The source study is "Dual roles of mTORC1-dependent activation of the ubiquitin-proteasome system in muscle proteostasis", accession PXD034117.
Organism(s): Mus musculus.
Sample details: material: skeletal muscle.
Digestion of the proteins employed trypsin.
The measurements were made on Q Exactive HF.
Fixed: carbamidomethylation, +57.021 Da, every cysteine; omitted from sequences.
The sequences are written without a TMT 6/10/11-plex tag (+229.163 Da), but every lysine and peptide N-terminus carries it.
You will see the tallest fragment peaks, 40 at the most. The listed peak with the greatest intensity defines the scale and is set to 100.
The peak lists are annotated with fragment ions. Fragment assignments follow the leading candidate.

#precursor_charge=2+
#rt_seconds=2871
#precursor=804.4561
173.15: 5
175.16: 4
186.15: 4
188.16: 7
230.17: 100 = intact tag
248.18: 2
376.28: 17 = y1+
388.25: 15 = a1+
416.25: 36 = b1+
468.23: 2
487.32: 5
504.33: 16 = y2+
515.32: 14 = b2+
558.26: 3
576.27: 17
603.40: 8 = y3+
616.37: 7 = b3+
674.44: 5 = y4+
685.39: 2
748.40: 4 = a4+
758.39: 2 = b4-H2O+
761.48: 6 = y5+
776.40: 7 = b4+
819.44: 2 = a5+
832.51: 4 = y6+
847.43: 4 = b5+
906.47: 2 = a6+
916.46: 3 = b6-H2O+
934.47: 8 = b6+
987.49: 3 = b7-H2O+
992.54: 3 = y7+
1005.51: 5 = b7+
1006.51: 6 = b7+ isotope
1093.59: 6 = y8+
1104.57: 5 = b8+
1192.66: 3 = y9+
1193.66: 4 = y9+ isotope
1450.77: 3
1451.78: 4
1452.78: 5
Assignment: WVTCASAVQK
Probability: 99%
Modifications: only the fixed ones
Calculated monoisotopic mass: 1606.8907 Da
Precursor error: +4.3 ppm
Intensity explained: 82%
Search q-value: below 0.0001
Protein match: Titin (Ttn, A2ASS6)
Protein's organism: Mus musculus
Precursor neutral mass: 1606.898 Da
Residues whose order the peaks leave open: none